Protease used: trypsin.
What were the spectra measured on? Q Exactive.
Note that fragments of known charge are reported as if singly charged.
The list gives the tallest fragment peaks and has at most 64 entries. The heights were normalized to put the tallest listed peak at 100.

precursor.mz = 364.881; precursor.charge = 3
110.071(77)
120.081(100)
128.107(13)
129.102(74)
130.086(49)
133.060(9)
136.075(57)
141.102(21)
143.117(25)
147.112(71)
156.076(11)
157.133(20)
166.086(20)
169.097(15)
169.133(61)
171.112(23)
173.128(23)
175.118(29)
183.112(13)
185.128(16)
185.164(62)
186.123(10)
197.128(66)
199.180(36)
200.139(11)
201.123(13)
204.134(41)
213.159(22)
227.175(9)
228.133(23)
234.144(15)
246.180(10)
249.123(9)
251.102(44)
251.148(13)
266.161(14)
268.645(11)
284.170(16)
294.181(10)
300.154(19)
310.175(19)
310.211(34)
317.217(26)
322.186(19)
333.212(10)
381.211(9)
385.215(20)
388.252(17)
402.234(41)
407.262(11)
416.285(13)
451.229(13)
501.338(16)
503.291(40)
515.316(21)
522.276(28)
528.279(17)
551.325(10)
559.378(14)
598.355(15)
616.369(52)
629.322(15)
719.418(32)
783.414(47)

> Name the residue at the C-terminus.
Lysine, written K.

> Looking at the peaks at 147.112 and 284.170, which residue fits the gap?
Gap of 137.058 observed, consistent with residue mass 137.059 for histidine (H).

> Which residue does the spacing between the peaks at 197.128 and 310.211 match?
That is a gap of 113.083, so it matches leucine or isoleucine (L/I) (residue mass 113.084).

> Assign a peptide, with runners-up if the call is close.
PVIPAAM[Oxidation]LHK (probable)

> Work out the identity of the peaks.
y1 147.112; y2 284.170; y7 783.414; b2 197.128; b3 310.211; b4 407.262; y1-H2O 129.102; y1-NH3 130.086; y2-H2O 266.161; y5-CH4SO 551.325; y7-CH4SO 719.418; a2 169.133; imm. H 110.071

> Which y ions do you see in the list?
y1, y2 and y7.

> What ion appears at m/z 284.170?
m/z 284.170 is due to y2, that is, the last 2 residues (HK), charge 1+.

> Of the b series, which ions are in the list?
b2, b3 and b4.